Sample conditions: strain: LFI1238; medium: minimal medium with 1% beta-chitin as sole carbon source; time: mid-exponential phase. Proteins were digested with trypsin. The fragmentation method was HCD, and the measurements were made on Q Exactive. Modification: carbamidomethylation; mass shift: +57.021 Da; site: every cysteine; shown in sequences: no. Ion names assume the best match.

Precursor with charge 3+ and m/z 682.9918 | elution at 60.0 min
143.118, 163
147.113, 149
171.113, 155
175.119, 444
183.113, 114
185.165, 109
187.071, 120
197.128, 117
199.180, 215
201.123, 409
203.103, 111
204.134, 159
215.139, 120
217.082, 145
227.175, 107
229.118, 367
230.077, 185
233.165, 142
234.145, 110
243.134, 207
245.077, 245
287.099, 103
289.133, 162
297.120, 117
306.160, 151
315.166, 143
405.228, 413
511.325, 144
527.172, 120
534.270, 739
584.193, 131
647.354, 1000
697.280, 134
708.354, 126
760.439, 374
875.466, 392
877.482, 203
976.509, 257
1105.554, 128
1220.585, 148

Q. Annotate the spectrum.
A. 647.354 -> y5, 534.270 -> y4, 175.119 -> y1, 405.228 -> y3, 201.123 -> int(LD-CO), 875.466 -> y7, 760.439 -> y6, 229.118 -> int(LD), 976.509 -> y8, 245.077 -> int(DE), 199.180 -> int(IL-CO), 243.134 -> int(IE), 230.077 -> b2, 143.118 -> int(GI-CO), 289.133 -> y2-NH3, 171.113 -> int(GI), 306.160 -> y2, 1220.585 -> y10, 217.082 -> int(TD), 697.280 -> b8-NH3, 584.193 -> b7-NH3, 1105.554 -> y9, 187.071 -> int(GE), 527.172 -> b6-NH3, 215.139 -> int(IE-CO), 227.175 -> int(IL), 287.099 -> b3

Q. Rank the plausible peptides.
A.
1. DNGEGAGILDETDIIEVMR (confident)

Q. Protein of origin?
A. DNA-directed RNA polymerase subunit beta (rpoB, B6ENR3), residues 412 to 430.

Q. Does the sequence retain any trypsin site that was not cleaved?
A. Missed sites: 0.

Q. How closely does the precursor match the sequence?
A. m/z calculated: 682.9931. Resulting error: -1.9 ppm.

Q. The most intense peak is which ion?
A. m/z 647.354 is due to y5, that is, the last 5 residues (IEVMR), charge 1+.